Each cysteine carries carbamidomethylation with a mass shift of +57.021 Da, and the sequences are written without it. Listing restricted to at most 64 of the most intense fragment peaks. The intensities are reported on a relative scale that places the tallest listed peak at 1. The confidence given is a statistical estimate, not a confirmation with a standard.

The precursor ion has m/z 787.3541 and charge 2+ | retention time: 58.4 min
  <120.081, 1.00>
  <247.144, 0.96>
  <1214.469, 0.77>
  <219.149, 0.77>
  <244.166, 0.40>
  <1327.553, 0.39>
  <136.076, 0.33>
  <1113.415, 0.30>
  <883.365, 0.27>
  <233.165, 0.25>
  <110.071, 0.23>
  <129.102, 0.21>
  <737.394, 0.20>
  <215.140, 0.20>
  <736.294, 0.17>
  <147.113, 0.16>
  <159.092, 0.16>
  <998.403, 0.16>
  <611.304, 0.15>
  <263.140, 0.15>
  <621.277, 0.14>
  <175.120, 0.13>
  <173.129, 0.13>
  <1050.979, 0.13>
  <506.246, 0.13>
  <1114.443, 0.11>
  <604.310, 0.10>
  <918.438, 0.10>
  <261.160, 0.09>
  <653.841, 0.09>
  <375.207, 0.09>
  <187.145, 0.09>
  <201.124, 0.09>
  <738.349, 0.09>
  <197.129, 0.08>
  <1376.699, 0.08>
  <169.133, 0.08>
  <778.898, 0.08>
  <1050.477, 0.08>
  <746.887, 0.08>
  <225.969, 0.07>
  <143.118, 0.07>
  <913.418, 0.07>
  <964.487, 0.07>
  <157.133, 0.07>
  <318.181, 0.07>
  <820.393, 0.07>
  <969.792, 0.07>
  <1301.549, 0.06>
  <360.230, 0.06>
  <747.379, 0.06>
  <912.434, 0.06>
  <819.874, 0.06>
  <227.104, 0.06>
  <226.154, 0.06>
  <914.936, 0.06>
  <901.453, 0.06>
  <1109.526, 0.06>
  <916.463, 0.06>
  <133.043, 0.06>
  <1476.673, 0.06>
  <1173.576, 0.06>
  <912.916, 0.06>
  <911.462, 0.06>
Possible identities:
* VFITDDFN[Deamidated]DMMPK	0.99
Molecular formula: C70H104N14O23S2
Monoisotopic mass: 1572.6840 Da
Error: +6.1 ppm
Matched intensity: 63%
Backbone bonds with an ion: 11 of 12
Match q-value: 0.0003
Measured neutral mass: 1572.694 Da
What each peak is: imm F at 120.081; y1-H2O at 129.102; y1 at 147.113; internal IT-CO at 187.145; internal IT-H2O at 197.129; internal IT at 215.140; a2 at 219.149; y2-H2O at 226.154; internal FI-CO at 233.165; y2 at 244.166; b2 at 247.144; internal FI at 261.160; b3 at 360.230; y3 at 375.207; y4 at 506.246; y5 at 621.277; y6 at 736.294; b7-H2O at 820.393; y7 at 883.365; y8 at 998.403; y9 at 1113.415; y10 at 1214.469; y11 at 1327.553

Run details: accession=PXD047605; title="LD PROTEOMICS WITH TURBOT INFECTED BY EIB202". Origin (species): Scophthalmus maximus. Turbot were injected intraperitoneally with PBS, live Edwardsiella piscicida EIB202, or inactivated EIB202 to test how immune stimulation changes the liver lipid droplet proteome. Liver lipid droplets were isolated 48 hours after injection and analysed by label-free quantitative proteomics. The sample: material: liver lipid droplets; time: 48 hours post-injection; treatment: PBS injection (control). The protease used was trypsin. The spectra come from Q Exactive HF, and fragmentation was by HCD.